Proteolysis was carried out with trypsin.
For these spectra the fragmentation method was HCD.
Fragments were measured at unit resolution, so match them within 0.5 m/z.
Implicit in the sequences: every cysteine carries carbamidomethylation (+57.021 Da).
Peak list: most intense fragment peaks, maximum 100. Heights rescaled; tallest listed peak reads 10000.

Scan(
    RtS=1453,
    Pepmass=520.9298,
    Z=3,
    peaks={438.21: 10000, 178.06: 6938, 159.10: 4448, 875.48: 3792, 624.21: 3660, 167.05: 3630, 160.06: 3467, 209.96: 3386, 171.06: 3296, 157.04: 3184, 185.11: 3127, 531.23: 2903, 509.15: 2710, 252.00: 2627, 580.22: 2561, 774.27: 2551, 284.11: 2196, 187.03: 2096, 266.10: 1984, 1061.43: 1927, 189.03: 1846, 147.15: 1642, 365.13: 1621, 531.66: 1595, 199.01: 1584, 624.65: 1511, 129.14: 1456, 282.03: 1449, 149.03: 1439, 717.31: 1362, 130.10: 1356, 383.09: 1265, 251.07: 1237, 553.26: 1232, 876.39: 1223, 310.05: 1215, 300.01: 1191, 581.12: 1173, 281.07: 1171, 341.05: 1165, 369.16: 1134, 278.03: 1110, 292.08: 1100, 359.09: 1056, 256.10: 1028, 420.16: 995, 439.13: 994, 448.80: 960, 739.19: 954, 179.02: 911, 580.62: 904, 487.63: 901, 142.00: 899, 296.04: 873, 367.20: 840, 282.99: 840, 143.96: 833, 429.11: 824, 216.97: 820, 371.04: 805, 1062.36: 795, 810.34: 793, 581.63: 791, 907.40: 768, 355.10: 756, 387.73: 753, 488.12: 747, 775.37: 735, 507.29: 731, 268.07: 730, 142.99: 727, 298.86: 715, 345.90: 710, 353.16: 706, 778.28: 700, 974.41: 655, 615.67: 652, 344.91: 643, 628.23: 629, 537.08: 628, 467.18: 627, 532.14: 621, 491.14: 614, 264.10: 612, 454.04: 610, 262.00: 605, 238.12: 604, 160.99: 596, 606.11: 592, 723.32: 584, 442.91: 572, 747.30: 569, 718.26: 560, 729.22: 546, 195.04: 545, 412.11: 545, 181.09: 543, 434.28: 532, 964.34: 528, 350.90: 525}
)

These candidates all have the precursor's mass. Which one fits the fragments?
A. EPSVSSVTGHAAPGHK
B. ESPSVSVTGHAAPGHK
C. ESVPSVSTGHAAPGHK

ESPSVSVTGHAAPGHK, option B. Count the b and y ions that match: 19 for A, 21 for B and 17 for C.

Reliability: firm, 99%
Peak annotations: y4 at 438.21; y9 at 875.48; y13²⁺ at 624.21; y3²⁺ at 171.06; y11²⁺ at 531.23; y5 at 509.15; y6 at 580.22; y8 at 774.27; y2 at 284.11; y2-H2O at 266.10; y11 at 1061.43; a2 at 189.03; y1 at 147.15; b2-H2O at 199.01; y7 at 717.31; b4-H2O at 383.09; b12-H2O²⁺ at 553.26; y9 iso1 at 876.39; y3 at 341.05; y7²⁺ at 359.09; y4-H2O at 420.16; y4 iso1 at 439.13; y10²⁺ at 487.63; b3-H2O at 296.04; b2 at 216.97; y11 iso1 at 1062.36; y8 iso1 at 775.37; y10 at 974.41; y7 iso1 at 718.26